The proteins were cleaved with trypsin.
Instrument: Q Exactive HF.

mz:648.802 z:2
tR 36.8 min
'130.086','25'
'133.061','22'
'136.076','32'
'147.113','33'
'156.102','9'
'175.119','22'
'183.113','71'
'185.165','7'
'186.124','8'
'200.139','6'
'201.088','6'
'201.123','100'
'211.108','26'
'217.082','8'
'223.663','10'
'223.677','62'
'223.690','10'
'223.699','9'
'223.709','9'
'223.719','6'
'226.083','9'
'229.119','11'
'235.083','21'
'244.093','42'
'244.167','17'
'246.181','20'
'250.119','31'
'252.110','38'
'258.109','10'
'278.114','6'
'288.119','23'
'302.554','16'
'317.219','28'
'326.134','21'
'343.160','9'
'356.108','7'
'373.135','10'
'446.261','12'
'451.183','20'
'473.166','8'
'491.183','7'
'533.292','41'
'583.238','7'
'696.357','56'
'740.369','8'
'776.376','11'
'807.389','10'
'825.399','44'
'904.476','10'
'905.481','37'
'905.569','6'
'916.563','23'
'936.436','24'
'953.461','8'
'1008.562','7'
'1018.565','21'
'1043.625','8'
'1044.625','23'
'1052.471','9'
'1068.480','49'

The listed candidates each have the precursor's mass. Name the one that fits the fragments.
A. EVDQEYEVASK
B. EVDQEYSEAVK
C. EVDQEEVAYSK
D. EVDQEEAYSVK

(B)
Ion matches (b and y): 7 for A, 10 for B, 6 for C and 7 for D.

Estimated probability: 99%
Fragment matches: 147.113 y1 | 246.181 y2 | 317.219 y3 | 446.261 y4 | 533.292 y5 | 696.357 y6 | 825.399 y7 | 953.461 y8 | 1068.480 y9 | 229.119 b2 | 130.086 y1-NH3 | 807.389 y7-H2O | 936.436 y8-NH3 | 211.108 b2-H2O | 326.134 b3-H2O | 583.238 b5-H2O | 201.123 a2 | 201.088 internal-EA | 217.082 internal-SE | 244.093 internal-DQ | 258.109 internal-QE | 288.119 internal-SEA | 343.160 internal-VDQ | 373.135 internal-DQE | 451.183 internal-YSEA | 136.076 Imm-Y